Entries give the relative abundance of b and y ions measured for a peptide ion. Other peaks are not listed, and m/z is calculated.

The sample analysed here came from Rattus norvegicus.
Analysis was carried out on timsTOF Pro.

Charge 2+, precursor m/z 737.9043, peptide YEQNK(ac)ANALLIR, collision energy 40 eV
288.203 25 y2
293.113 92 b2
401.287 26 y3
421.172 51 b3
514.371 100 y4
535.215 9 b4
585.408 83 y5
699.451 57 y6
705.320 97 b5
770.488 99 y7
776.357 89 b6
890.400 41 b7
940.594 88 y8
1054.637 32 y9
1182.695 37 y10
1311.738 30 y11

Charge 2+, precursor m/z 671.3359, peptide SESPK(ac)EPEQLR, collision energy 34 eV
217.082 33 b2
288.203 57 y2
304.114 40 b3
401.167 16 b4
416.262 45 y3
545.304 28 y4
571.272 55 b5
642.357 100 y5
700.315 43 b6
771.400 45 y6
797.368 43 b7
926.410 28 b8
941.505 60 y7
1038.558 44 y8
1125.590 29 y9

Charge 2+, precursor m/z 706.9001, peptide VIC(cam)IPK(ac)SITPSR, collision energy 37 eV
213.160 3 b2
262.151 4 y2
359.204 13 y3
373.190 46 b3
460.251 9 y4
486.274 9 b4
573.336 5 y5
583.327 5 b5
660.367 27 y6
753.433 3 b6
830.473 9 y7
840.465 2 b7
927.526 100 y8
953.549 2 b8
1040.610 19 y9
1054.597 1 b9
1200.641 16 y10
1313.725 1 y11

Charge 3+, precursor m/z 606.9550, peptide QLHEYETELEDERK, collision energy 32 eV
379.209 66 b3
395.209 48 y6++
432.257 26 y3
459.730 63 y7++
508.251 39 b4
515.727 46 b8++
547.283 71 y4
572.269 41 b9++
574.775 33 y9++
671.315 41 b5
676.326 100 y5
720.828 29 y11++
789.358 58 y12++
789.410 69 y6
800.357 52 b6
845.900 25 y13++
901.405 30 b7
918.453 38 y7
1019.500 49 y8
1030.448 51 b8
1143.532 21 b9
1148.543 44 y9
1387.601 14 b11

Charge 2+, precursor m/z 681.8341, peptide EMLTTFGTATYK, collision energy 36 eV
261.090 79 b2
374.174 52 b3
475.222 100 b4
583.309 28 y5
640.330 73 y6
787.398 70 y7
888.446 10 y8
989.494 83 y9
1102.578 45 y10

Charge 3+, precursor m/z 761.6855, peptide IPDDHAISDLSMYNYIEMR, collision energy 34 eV
306.159 63 y2
326.171 24 b3
413.200 71 y6++
425.209 53 b8++
435.202 44 y3
482.722 87 b9++
494.731 75 y7++
539.264 46 b10++
548.286 100 y4
560.252 62 y8++
582.780 18 b11++
603.768 46 y9++
648.300 66 b12++
649.294 25 b6
711.349 40 y5
762.378 50 b7
786.854 88 b14++
825.392 53 y6
849.410 34 b8
868.385 52 b15++
964.437 19 b9
988.456 82 y7
989.449 46 b17++
1077.521 40 b10
1085.483 35 y18++
1119.496 23 y8
1164.553 20 b11
1206.528 31 y9
1295.594 27 b12

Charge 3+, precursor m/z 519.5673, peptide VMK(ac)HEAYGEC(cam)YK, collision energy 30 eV
231.116 42 b2
310.176 45 y2
334.165 5 b5++
369.684 41 b6++
470.207 16 y3
479.726 39 b8++
538.281 30 b4
578.740 50 y9++
599.249 28 y4
656.271 62 y5
663.793 54 y10++
729.313 100 y11++
738.360 52 b6
819.334 88 y6
890.371 50 y7
901.424 26 b7
958.445 31 b8
1019.414 38 y8
1156.473 11 y9

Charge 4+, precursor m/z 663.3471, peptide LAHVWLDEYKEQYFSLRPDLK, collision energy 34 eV
260.197 19 y2
304.171 45 b5++
322.187 76 b3
421.256 100 b4
488.285 54 y8++
607.335 13 b5
633.846 99 y10++
698.367 97 y11++
720.419 64 b6
762.414 11 y12++
828.494 39 y7
835.446 59 b7
838.409 75 b13++
964.489 56 b8
965.981 35 y15++
1022.523 67 y16++
1115.563 23 y17++
1138.625 10 y9
1384.690 58 b11

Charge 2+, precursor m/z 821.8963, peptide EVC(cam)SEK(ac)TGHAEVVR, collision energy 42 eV
274.187 87 y2
373.256 100 y3
389.149 77 b3
476.181 37 b4
502.298 64 y4
573.336 72 y5
605.224 89 b5
710.394 62 y6
767.416 73 y7
775.329 64 b6
868.464 65 y8
876.377 68 b7
933.398 74 b8
1038.569 38 y9
1070.457 53 b9
1141.494 21 b10
1167.612 55 y10
1254.644 11 y11
1270.537 55 b11
1414.674 23 y12
1468.674 34 b13

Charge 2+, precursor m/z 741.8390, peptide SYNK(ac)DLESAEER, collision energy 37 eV
251.103 35 b2
304.162 47 y2
365.146 51 b3
433.204 49 y3
504.241 57 y4
535.251 100 b4
591.273 72 y5
650.278 35 b5
720.316 85 y6
763.362 33 b6
833.400 91 y7
892.405 35 b7
948.427 69 y8
979.437 33 b8
1118.532 51 y9
1232.575 62 y10